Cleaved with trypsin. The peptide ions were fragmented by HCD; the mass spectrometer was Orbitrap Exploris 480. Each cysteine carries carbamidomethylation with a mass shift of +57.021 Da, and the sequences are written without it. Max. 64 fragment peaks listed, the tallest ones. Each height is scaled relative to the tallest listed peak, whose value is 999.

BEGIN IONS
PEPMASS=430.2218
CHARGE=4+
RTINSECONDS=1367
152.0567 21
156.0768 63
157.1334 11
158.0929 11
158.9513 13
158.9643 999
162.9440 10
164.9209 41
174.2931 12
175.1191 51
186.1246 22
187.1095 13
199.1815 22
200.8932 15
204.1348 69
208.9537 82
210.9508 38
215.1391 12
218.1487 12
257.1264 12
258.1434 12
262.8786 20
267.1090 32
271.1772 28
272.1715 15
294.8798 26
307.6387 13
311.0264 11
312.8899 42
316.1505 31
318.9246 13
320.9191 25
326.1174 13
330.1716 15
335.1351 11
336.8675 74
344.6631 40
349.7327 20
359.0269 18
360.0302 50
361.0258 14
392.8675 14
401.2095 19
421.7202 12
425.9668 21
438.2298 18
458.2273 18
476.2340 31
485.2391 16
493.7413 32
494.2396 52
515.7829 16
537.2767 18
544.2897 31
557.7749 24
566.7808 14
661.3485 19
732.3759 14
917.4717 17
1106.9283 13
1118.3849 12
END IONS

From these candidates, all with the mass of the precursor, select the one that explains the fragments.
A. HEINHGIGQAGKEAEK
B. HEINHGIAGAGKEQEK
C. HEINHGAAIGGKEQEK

Candidate A.

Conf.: 99%
Fragment annotation: 494.2396: b4; 344.6631: b6^2+; 493.7413: b9^2+; 267.1090: b2; 476.2340: y4; 316.1505: b5^2+; 544.2897: y11^2+; 557.7749: b11^2+; 425.9668: precursor-NH3^4+; 401.2095: b7^2+; 661.3485: y6; 458.2273: y4-H2O; 917.4717: y9; 515.7829: y10^2+; 485.2391: b9-NH3^2+; 330.1716: y3-NH3; 732.3759: y7; 307.6387: b5-NH3^2+; 421.7202: y8-H2O^2+; 258.1434: y2-H2O